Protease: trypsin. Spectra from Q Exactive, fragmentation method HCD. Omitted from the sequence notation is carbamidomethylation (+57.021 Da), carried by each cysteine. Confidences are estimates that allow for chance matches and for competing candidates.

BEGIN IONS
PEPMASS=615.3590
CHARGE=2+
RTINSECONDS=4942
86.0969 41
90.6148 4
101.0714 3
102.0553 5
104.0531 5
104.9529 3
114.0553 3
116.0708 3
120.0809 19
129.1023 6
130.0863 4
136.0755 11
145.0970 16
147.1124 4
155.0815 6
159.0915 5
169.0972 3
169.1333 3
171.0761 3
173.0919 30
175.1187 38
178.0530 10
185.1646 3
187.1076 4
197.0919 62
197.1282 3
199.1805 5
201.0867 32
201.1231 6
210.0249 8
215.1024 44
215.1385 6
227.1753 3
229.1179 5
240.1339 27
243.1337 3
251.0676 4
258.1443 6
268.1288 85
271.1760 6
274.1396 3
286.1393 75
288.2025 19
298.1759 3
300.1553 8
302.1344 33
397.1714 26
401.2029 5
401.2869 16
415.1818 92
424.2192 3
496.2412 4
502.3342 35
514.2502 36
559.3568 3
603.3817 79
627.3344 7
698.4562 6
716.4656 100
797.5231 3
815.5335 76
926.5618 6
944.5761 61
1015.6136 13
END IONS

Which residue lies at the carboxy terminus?
Arginine, i.e. R.

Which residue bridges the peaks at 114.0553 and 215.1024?
The observed gap, 101.0471, agrees with the residue mass of threonine (T), 101.0477.

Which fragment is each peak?
86.0969 (immonium L/I); 102.0553 (immonium E); 114.0553 (b1); 145.0970 (int. TA-CO); 155.0815 (int. TA-H2O); 173.0919 (int. TA); 175.1187 (y1); 187.1076 (a2); 197.0919 (b2-H2O); 197.1282 (int. LT-H2O); 199.1805 (int. II-CO); 201.0867 (int. AE); 201.1231 (int. EV-CO); 215.1024 (b2); 215.1385 (int. LT); 227.1753 (int. II); 229.1179 (int. EV); 258.1443 (a3); 268.1288 (b3-H2O); 271.1760 (y2-NH3); 286.1393 (b3); 288.2025 (y2); 300.1553 (int. AEV); 302.1344 (int. TAE); 397.1714 (b4-H2O); 401.2029 (int. TAEV); 401.2869 (y3); 415.1818 (b4); 496.2412 (b5-H2O); 502.3342 (y4); 514.2502 (b5); 603.3817 (y5); 627.3344 (b6); 698.4562 (y6-H2O); 716.4656 (y6); 797.5231 (y7-H2O); 815.5335 (y7); 926.5618 (y8-H2O); 944.5761 (y8); 1015.6136 (y9)

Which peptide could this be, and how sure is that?
1. (ac)-ATAEVLTTIIR (confidence 99%)